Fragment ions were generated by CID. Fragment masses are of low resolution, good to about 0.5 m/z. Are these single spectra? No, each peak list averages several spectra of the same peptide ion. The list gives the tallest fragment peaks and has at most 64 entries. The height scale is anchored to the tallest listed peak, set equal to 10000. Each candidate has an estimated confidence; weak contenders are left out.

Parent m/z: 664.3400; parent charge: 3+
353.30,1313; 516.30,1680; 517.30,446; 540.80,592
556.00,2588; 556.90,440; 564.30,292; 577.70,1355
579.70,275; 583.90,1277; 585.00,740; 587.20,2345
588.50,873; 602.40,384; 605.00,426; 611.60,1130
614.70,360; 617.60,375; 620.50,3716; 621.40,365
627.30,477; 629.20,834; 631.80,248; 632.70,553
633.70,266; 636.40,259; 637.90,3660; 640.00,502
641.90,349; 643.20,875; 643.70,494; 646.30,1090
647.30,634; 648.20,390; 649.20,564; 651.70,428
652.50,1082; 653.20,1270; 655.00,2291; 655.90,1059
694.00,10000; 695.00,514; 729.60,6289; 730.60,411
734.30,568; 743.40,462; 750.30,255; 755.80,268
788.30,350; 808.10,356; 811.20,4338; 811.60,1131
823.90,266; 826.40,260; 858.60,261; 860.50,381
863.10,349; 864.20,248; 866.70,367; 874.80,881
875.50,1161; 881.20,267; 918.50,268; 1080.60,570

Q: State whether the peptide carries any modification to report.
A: Yes, the peptide carries oxidation on M9.

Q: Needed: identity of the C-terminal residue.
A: That is arginine (R).

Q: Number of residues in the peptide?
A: 16 residues in total.

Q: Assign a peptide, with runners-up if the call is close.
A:
  EIQYAFEPM[+15.9949]ILHVQTR, probability 0.99

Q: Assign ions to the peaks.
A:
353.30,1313 b3-H2O; 516.30,1680 b4-H2O; 517.30,446 ?; 540.80,592 ?
556.00,2588 y9²⁺; 556.90,440 ?; 564.30,292 ?; 577.70,1355 ?
579.70,275 ?; 583.90,1277 y14³⁺; 585.00,740 ?; 587.20,2345 b5-H2O
588.50,873 ?; 602.40,384 ?; 605.00,426 ?; 611.60,1130 ?
614.70,360 ?; 617.60,375 ?; 620.50,3716 y10²⁺; 621.40,365 ?
627.30,477 ?; 629.20,834 ?; 631.80,248 ?; 632.70,553 ?
633.70,266 ?; 636.40,259 ?; 637.90,3660 ?; 640.00,502 ?
641.90,349 ?; 643.20,875 ?; 643.70,494 ?; 646.30,1090 ?
647.30,634 ?; 648.20,390 ?; 649.20,564 ?; 651.70,428 ?
652.50,1082 ?; 653.20,1270 ?; 655.00,2291 ?; 655.90,1059 ?
694.00,10000 y11²⁺; 695.00,514 ?; 729.60,6289 y12²⁺; 730.60,411 ?
734.30,568 ?; 743.40,462 ?; 750.30,255 ?; 755.80,268 ?
788.30,350 ?; 808.10,356 ?; 811.20,4338 y13²⁺; 811.60,1131 ?
823.90,266 ?; 826.40,260 ?; 858.60,261 b14²⁺; 860.50,381 ?
863.10,349 ?; 864.20,248 ?; 866.70,367 ?; 874.80,881 y14²⁺
875.50,1161 ?; 881.20,267 ?; 918.50,268 ?; 1080.60,570 ?

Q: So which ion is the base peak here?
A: m/z 694.00 is due to y11²⁺, that is, the last 11 residues (FEPMILHVQTR), charge 2+.

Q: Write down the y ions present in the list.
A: y9, y10, y11, y12, y13 and y14.